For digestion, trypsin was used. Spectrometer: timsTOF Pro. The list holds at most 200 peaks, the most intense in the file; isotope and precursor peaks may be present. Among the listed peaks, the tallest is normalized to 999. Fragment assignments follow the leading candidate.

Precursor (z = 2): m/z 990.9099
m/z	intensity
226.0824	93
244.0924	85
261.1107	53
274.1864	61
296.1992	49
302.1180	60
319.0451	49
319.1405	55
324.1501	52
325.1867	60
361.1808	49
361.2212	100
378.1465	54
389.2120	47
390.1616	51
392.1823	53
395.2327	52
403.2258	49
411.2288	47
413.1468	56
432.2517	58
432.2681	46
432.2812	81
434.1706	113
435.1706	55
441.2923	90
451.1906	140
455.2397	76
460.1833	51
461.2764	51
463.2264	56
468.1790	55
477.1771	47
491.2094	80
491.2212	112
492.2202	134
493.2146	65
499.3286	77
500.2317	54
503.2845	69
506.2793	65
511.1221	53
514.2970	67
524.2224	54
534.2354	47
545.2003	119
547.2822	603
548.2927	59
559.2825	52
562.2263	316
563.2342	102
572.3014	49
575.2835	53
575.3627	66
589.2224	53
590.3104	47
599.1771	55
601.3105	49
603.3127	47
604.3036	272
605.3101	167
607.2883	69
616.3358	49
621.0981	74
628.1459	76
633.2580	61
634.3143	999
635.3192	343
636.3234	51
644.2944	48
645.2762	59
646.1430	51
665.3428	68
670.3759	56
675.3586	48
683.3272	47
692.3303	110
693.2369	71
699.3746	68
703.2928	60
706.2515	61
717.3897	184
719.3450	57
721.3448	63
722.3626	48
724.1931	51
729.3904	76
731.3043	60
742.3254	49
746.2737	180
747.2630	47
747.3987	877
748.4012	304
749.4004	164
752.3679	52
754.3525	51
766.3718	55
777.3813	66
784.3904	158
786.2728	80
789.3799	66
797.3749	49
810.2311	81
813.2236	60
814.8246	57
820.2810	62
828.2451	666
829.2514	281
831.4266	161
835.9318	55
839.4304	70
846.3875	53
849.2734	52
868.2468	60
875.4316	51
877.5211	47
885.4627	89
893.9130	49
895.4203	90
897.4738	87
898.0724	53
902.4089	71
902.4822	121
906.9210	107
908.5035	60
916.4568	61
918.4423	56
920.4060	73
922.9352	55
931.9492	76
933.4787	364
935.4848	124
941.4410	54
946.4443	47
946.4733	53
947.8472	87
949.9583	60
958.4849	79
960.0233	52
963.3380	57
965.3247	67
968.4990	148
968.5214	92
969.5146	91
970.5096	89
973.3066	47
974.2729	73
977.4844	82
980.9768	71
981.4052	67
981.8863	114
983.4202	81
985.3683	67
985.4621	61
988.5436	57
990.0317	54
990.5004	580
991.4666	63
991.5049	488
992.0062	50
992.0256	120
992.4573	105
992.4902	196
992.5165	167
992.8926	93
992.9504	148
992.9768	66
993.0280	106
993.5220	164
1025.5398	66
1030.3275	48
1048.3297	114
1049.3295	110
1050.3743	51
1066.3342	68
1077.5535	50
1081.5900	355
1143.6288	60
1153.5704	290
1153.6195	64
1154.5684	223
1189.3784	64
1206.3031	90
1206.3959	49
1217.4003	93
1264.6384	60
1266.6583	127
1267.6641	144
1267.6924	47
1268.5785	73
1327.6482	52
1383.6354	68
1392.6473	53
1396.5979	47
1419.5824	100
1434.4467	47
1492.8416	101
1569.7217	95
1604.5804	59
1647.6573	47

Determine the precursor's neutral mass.
By the relation M = (m/z − 1.00728) × 2, M is 1979.805 Da.

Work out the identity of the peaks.
y2	274.1864
y3	361.2212
y4	432.2517
y5	547.2822
y6	634.3143
y7	747.3987
y8	933.4787
y10	1153.5704
y11	1268.5785
y12	1419.5824
b3	319.1405
b4	434.1706
b5	562.2263
b7	828.2451
b9	1048.3297
y7-H2O	729.3904
y8-NH3	916.4568
b5-NH3	545.2003
b7-H2O	810.2311
b8-H2O	973.3066
b8-NH3	974.2729
b9-H2O	1030.3275
int DQ	244.0924
b4 13C	435.1706
b5 13C	563.2342
y6 13C	635.3192
y6 13C2	636.3234
y7 13C	748.4012
y7 13C2	749.4004
b7 13C	829.2514
b9 13C	1049.3295
y10 13C	1154.5684

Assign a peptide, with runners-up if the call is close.
NGFDQC[+47.9847]DYGWLSDASVR (fairly high)

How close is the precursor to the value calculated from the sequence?
Expected m/z 990.9051; deviation +4.9 ppm.